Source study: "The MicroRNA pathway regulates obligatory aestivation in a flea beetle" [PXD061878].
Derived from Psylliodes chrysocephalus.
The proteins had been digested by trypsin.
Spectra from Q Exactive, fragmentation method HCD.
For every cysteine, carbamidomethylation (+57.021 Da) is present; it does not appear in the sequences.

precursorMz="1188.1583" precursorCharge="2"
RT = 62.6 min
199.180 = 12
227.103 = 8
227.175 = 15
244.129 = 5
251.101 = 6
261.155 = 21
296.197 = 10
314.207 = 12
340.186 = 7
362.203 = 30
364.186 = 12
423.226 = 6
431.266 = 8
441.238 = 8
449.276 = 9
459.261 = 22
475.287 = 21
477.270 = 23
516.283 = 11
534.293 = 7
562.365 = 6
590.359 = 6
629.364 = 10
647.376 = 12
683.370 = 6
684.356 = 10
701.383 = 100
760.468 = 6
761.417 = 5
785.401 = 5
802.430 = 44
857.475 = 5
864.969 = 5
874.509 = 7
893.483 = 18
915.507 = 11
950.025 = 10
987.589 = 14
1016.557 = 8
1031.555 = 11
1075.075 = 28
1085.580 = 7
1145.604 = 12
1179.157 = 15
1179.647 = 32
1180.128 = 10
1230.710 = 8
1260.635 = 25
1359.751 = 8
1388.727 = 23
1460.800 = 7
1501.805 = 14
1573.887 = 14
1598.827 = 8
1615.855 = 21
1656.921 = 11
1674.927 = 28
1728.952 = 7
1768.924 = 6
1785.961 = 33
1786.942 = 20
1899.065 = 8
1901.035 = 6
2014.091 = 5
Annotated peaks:
- 261.155: y2
- 362.203: y3
- 475.287: y4
- 701.383: y6
- 802.430: y7
- 915.507: y8
- 1016.557: y9
- 1145.604: y10
- 1260.635: y11
- 1388.727: y12
- 1501.805: y13
- 1615.855: y14
- 1728.952: y15
- 864.969: y15^2+
- 1785.961: y16
- 893.483: y16^2+
- 950.025: y17^2+
- 1031.555: y18^2+
- 1075.075: y19^2+
- 227.175: b2
- 314.207: b3
- 477.270: b4
- 590.359: b5
- 647.376: b6
- 760.468: b7
- 874.509: b8
- 987.589: b9
- 1230.710: b11
- 1359.751: b12
- 1460.800: b13
- 1573.887: b14
- 1674.927: b15
- 1901.035: b17
- 2014.091: b18
- 244.129: y2-NH3
- 683.370: y6-H2O
- 684.356: y6-NH3
- 785.401: y7-NH3
- 1598.827: y14-NH3
- 1768.924: y16-NH3
- 296.197: b3-H2O
- 459.261: b4-H2O
- 629.364: b6-H2O
- 857.475: b8-NH3
- 1656.921: b15-H2O
- 199.180: a2
- 449.276: a4
- 1179.157: parent-H2O^2+
- 1179.647: parent-NH3^2+
- 227.103: int PE
- 251.101: int SY
- 340.186: int PEL
- 364.186: int ISY
Peptide call: LISYIGLNLKDETITPELTNK
Match confidence: 99%
Modifications: none
Monoisotopic mass: 2374.2995 Da
Intensity explained: 89%
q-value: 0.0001
Source protein: Uncharacterized protein (PSYICH_LOCUS14928, A0A9P0GMS7)
Protein positions: 1364-1384
Taxon: Psylliodes chrysocephalus